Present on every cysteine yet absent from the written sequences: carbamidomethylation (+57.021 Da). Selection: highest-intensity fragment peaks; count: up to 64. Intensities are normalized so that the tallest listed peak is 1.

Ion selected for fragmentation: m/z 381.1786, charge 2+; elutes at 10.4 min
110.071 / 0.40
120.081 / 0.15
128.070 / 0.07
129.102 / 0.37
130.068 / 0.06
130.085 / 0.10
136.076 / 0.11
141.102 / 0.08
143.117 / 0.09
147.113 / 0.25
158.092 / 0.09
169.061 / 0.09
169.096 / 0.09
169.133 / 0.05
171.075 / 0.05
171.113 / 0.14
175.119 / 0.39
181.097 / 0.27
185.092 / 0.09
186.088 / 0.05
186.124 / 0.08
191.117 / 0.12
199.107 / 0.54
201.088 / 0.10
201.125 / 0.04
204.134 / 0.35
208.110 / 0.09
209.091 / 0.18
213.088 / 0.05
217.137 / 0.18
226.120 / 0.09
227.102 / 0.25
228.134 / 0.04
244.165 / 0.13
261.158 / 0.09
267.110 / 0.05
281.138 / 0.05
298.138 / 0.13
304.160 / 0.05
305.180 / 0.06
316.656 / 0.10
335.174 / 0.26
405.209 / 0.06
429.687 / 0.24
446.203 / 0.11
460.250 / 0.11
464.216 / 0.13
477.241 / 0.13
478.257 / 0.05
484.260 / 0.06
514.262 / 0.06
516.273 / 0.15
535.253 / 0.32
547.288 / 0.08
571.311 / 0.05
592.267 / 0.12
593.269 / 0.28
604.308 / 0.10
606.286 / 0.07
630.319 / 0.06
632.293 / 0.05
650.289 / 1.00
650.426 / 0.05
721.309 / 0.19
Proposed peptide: [Delta:H(2)C(2)]-EAAEMGK
Confidence in the match: 85%
Precursor error: +0.1 ppm
Peak assignments: 147.113 y1; 204.134 y2; 335.174 y3; 464.216 y4; 535.253 y5; 606.286 y6; 227.102 b2; 298.138 b3; 129.102 y1-H2O; 130.085 y1-NH3; 186.124 y2-H2O; 446.203 y4-H2O; 209.091 b2-H2O; 128.070 a1; 199.107 a2

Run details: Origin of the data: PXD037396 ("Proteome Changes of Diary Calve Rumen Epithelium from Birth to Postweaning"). The analysed material came from Bos taurus. Sample details: strain: Holstein; material: rumen epithelium. Cleavage enzyme: trypsin. The instrument was Q Exactive HF, and the fragmentation method was HCD.